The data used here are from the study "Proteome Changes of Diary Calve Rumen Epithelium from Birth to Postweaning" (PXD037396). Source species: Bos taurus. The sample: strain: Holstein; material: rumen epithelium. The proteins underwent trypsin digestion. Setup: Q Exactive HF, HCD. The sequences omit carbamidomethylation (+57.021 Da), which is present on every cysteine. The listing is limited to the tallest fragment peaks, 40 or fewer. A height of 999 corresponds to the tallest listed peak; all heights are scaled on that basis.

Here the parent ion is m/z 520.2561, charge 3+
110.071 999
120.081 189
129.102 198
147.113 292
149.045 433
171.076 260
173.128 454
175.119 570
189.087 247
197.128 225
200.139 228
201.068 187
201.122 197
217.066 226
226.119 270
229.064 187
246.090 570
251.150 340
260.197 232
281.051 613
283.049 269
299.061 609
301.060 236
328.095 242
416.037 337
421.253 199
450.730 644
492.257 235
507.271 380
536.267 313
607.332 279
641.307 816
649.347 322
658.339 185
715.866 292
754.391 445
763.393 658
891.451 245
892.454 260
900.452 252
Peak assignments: -
Suggested sequence: no reliable match